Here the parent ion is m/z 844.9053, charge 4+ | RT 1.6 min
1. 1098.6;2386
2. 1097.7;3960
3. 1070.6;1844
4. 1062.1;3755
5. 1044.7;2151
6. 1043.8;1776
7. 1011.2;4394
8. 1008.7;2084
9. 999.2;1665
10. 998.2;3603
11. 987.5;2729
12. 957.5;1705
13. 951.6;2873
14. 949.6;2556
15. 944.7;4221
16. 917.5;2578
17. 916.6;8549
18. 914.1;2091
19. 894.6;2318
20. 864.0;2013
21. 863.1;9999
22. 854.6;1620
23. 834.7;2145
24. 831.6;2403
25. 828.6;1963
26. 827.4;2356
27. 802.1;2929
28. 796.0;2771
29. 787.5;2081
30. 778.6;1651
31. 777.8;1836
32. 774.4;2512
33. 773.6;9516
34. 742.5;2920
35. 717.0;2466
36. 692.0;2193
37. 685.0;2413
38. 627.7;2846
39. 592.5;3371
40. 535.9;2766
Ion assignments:
787.5 → y8
796.0 → y14++
831.6 → y15++
916.6 → y17++
998.2 → y18++
1062.1 → y19++
1097.7 → y20++
957.5 → b9
1070.6 → b10
535.9 → b10++
627.7 → b12++
692.0 → b13++
773.6 → b14++
802.1 → b15++
951.6 → b18++
1011.2 → b28+++
592.5 → b11++ or y16+++
Peptide call: AEDRDAVEALLAQYGLADC[Carbamidomethyl]VH[Oxidation]YLGQALAGDR - unlikely
Measured neutral mass: 3375.592 Da

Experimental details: The protein sample was treated with trypsin for digestion. Acquisition instrument: LTQ Orbitrap Velos. The fragment scans are low resolution (about ±0.5 m/z).